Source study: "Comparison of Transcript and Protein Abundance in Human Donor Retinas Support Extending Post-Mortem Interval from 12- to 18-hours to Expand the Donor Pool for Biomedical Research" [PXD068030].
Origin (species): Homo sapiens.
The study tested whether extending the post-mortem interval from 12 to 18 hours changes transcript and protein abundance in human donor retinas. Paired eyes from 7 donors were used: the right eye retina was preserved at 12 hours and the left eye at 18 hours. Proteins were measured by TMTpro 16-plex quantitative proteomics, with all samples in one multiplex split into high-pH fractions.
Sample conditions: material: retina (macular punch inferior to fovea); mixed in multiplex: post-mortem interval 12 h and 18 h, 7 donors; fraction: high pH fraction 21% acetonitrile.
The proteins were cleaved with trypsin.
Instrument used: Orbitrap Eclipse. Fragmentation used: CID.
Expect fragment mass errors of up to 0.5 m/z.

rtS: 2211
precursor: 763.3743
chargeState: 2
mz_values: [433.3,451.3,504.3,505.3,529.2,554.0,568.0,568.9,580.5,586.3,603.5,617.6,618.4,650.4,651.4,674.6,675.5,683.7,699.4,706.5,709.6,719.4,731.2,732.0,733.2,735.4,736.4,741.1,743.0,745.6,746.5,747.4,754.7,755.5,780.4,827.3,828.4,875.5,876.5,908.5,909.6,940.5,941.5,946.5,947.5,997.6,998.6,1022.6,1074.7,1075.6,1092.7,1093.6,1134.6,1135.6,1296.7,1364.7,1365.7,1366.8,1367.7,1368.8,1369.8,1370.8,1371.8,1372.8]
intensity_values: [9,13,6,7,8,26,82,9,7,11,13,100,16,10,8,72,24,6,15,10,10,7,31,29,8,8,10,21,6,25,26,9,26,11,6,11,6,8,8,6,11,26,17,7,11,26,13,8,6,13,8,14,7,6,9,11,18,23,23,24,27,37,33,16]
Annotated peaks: y4 (529.2), y5 (586.3), y6 (699.4), b5 (827.3), b6 (940.5), b7 (997.6), b8 (1134.6), b8 2+ (568.0), b9 2+ (617.6), b10 2+ (674.6), parent-H2O 2+ (754.7), b5 isotope (828.4), b6 isotope (941.5), b7 isotope (998.6), b8 isotope (1135.6)
Best hit: [TMTpro]-YSNSALGHVNC[Carbamidomethyl] 0.98
Modified residues: a TMTpro tag on the N-terminus and carbamidomethylation on C11 | Molecular formula: C58[13C]7H101N17[15N]2O21S | Calculated mass: 1524.7316 Da | Error: +1.6 ppm | Intensity explained: 38% | Source protein: Reticulon-4 (RTN4, Q9NQC3) | Residues: 1091-1101 | Organism: Homo sapiens | Order not fixed by the main ion series: Y1-A5